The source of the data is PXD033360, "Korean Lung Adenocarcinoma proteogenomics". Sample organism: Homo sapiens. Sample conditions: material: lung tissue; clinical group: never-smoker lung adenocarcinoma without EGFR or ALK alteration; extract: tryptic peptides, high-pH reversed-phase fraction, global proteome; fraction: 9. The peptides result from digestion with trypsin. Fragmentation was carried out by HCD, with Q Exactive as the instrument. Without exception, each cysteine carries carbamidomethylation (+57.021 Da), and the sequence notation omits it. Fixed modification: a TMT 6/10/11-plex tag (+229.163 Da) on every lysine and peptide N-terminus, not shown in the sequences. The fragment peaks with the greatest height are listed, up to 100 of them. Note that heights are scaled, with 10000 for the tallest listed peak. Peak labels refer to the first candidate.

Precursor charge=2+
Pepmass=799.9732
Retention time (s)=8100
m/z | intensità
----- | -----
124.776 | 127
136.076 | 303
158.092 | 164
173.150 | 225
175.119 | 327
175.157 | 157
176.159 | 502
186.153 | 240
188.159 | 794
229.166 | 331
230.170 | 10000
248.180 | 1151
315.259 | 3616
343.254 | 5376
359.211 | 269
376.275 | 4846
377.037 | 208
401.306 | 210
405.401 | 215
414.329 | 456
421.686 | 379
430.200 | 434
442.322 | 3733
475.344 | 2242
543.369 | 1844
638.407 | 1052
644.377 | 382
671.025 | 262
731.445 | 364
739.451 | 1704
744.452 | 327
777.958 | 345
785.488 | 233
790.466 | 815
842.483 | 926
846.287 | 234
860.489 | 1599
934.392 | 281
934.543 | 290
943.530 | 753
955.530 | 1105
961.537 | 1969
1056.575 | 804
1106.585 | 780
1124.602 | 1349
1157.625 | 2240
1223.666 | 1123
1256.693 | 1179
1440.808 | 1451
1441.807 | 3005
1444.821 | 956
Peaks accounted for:
- 136.076: Y immonium
- 230.170: whole tag
- 315.259: a1
- 343.254: b1
- 376.275: y1
- 414.329: a2
- 442.322: b2
- 475.344: y2
- 543.369: b3
- 638.407: y3
- 731.445: b5
- 739.451: y4
- 842.483: b6-18
- 860.489: b6
- 943.530: b7-18
- 955.530: y6
- 961.537: b7
- 1056.575: y7
- 1106.585: b8-18
- 1124.602: b8
- 1157.625: y8
- 1223.666: b9
- 1256.693: y9
Match: LVTTSETYVK (confidence 99%)
PTMs: only the fixed ones; Chemical formula: C67[13C]8H125N13[15N]2O22; Monoisotopic mass: 1597.9333 Da; Precursor error: -0.9 ppm; Backbone bonds with an ion: 9 of 9; Organism: Homo sapiens; Neutral mass: 1597.932 Da; Stretches of unproven order: none